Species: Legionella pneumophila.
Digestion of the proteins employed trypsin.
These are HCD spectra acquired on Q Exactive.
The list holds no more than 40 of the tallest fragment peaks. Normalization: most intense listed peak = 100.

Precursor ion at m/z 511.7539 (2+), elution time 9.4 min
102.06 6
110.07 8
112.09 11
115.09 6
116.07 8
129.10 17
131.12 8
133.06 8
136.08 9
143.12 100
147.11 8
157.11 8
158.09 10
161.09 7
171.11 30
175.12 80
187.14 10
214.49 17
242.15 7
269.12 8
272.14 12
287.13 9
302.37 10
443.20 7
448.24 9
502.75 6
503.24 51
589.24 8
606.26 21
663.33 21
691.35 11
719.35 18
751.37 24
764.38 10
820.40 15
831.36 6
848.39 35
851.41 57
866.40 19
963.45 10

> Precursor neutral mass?
1021.493 Da, from (m/z − 1.00728) × 2.

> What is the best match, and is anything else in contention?
RDGNYIER - 99%

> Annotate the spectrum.
102.06 E immonium
112.09 R-17 immonium
136.08 Y immonium
157.11 y1-18
158.09 y1-17
175.12 y1
272.14 b2
287.13 y2-17
443.20 b4
502.75 precursor-18^2
503.24 precursor-17^2
589.24 b5-17
606.26 b5
691.35 a6
719.35 b6
751.37 y6
820.40 a7
831.36 b7-17
848.39 b7
866.40 y7

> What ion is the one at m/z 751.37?
Ion: y6. m/z: 751.37. Corresponds to the last 6 residues (GNYIER), charge 1+.

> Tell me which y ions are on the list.
y1, y6 and y7.

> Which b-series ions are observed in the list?
b2, b4, b5, b6 and b7.

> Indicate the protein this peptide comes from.
Small ribosomal subunit protein bS16 (rpsP, Q5ZYH3), residues 28 to 35.